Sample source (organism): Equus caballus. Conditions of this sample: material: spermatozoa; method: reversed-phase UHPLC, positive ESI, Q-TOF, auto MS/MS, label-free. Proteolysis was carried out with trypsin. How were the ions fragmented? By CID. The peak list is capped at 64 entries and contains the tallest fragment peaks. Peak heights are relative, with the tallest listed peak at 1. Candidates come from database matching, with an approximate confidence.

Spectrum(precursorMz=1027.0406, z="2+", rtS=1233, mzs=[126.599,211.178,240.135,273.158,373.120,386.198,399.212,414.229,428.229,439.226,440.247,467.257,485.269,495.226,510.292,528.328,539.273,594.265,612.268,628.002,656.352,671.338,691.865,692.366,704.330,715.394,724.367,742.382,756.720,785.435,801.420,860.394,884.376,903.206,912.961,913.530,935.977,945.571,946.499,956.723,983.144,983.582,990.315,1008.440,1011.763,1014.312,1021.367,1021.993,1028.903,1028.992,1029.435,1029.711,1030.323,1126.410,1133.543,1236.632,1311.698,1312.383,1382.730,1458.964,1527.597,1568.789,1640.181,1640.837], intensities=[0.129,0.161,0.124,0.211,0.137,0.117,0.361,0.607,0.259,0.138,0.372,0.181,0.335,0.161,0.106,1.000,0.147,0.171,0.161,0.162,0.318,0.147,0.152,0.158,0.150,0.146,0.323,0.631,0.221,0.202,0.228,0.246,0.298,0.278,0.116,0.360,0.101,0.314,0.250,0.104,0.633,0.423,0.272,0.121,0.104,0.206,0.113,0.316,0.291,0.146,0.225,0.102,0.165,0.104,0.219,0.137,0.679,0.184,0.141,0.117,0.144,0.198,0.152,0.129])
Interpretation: ALNSVWAPQTAITGDGPAKR
Estimated probability: 0.90
Modifications: none
Formula: C90H145N27O28
Calculated monoisotopic mass: 2052.0752 Da
Precursor mass error: -4.2 ppm
Intensity explained: 35%
Backbone bonds with an ion: 6 of 19
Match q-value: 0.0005
Neutral mass: 2052.067 Da
Assignments:
528.328 → y5
801.420 → y8
1311.698 → y13
656.352 → y13 2+
1382.730 → y14
691.865 → y14 2+
1568.789 → y15
386.198 → b4
485.269 → b5
671.338 → b6
742.382 → b7
467.257 → b5-H2O
724.367 → b7-H2O
414.229 → internal LNSV
692.366 → y14 2+ M+1